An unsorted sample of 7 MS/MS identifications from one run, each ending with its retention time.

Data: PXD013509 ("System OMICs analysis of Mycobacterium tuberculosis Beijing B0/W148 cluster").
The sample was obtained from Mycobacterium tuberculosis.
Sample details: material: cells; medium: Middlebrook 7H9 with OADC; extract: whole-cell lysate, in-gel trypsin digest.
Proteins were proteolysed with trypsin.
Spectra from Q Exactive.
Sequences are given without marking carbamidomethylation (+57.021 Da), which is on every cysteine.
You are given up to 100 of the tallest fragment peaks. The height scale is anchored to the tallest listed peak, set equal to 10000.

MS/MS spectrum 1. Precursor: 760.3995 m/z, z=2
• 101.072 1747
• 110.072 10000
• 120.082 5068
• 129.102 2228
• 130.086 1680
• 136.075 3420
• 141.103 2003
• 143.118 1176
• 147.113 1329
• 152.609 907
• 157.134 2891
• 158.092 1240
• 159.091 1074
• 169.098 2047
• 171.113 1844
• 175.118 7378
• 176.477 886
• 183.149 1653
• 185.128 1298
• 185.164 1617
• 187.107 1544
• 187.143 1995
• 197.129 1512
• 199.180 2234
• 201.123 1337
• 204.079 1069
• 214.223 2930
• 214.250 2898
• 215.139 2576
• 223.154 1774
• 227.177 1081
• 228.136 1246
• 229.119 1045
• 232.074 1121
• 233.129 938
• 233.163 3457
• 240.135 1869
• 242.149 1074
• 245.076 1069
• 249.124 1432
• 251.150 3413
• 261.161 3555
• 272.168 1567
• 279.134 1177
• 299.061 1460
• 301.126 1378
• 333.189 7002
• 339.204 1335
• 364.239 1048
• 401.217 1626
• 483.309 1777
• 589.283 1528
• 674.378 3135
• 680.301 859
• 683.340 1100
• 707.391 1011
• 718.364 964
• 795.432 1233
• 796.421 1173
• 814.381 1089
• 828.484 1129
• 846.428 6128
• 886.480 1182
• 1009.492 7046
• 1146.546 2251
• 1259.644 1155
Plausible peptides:
1. LFLHYGDLIDGTR | 99%
Identified fragments: 110.072: immonium H, 175.118: y1, 1009.492: y9, 333.189: y3, 846.428: b7, 120.082: immonium F, 261.161: b2, 233.163: a2, 136.075: immonium Y, 251.150: internal LH, 674.378: b5, 1146.546: y10, 199.180: internal LI-CO, 223.154: internal LH-CO, 201.123: internal DL-CO, 158.092: y1-NH3, 1259.644: y11, 227.177: internal LI, 229.119: internal DL
Eluted at 51.7 min

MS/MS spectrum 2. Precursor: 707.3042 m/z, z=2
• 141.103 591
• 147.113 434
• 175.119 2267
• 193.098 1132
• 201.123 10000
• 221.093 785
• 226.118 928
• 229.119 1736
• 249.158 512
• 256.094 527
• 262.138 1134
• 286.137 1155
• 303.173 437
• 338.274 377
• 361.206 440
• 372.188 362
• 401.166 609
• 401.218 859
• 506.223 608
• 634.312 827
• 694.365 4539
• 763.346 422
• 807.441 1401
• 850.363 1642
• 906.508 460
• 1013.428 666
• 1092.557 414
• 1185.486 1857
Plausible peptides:
1. DIGDYSEDSAVDK | 99%
Identified fragments: 201.123: a2, 1185.486: y11, 229.119: b2, 850.363: y8, 286.137: b3, 262.138: y2, 634.312: y6, 1013.428: y9, 401.166: b4, 361.206: y3, 147.113: y1, 763.346: y7
Eluted at 38.9 min

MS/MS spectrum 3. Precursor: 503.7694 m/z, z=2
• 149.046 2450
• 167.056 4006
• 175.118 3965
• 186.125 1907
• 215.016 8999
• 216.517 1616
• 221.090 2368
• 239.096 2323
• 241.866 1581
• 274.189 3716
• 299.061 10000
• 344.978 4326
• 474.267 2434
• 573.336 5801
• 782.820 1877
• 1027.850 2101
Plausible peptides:
1. YGNVVAEVR | 99%
Identified fragments: 573.336: y5, 175.118: y1, 274.189: y2, 474.267: y4, 221.090: b2
Eluted at 28.1 min

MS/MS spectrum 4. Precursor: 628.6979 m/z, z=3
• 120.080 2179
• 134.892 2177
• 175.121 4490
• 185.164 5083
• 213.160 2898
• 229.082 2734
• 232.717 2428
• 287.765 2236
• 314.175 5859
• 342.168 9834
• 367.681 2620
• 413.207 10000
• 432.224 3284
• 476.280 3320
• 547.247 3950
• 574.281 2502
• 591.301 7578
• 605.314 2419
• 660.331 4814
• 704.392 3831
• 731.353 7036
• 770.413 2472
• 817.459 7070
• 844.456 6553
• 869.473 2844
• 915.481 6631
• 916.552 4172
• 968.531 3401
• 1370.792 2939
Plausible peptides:
1. LVEQGKDVVVLLDSITR | 99%
Identified fragments: 591.301: y5, 185.164: a2, 175.121: y1, 916.552: y8, 704.392: y6, 968.531: b9, 476.280: y4, 213.160: b2, 869.473: b8, 574.281: y5-NH3, 770.413: b7
Eluted at 64.5 min

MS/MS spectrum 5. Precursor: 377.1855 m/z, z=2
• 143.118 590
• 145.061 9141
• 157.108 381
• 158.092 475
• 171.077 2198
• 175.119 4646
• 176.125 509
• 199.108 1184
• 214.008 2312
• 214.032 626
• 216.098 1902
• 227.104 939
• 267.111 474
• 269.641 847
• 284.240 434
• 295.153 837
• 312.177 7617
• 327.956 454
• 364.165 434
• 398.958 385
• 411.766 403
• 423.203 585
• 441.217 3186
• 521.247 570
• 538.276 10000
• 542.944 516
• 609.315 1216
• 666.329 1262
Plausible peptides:
1. SGAPEHR | 99%
Identified fragments: 538.276: y4, 145.061: b2, 312.177: y2, 175.119: y1, 441.217: y3, 216.098: b3, 666.329: y6, 609.315: y5, 199.108: internal PE-CO, 227.104: internal PE, 269.641: y4^2, 295.153: y2-NH3, 423.203: y3-H2O, 521.247: y4-NH3, 158.092: y1-NH3, 267.111: internal EH, 157.108: y1-H2O
Eluted at 10.2 min

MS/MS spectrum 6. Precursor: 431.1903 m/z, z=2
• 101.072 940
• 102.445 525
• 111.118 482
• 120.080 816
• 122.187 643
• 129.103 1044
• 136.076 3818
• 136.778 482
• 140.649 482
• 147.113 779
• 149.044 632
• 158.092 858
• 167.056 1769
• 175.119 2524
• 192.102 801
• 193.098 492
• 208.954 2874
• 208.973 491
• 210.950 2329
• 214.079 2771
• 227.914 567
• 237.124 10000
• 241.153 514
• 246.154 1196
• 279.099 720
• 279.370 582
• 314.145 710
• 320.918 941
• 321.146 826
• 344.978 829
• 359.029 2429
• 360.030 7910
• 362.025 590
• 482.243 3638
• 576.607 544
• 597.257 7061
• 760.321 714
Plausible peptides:
1. TYDSYGR | 98%
Identified fragments: 237.124: a2, 597.257: y5, 136.076: immonium Y, 482.243: y4, 175.119: y1, 158.092: y1-NH3, 279.099: internal YD, 760.321: y6
Eluted at 14.5 min

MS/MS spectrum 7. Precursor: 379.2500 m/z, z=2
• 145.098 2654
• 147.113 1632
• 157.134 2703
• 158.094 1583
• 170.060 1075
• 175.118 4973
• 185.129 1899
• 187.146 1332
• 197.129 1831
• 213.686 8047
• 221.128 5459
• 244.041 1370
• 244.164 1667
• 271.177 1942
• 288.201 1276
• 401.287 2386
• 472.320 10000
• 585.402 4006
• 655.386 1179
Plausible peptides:
1. ATIALLR | 99%
Identified fragments: 472.320: y4, 175.118: y1, 585.402: y5, 157.134: internal IA-CO, 145.098: a2, 401.287: y3, 271.177: y2-NH3, 185.129: internal IA, 158.094: y1-NH3, 288.201: y2
Eluted at 43.5 min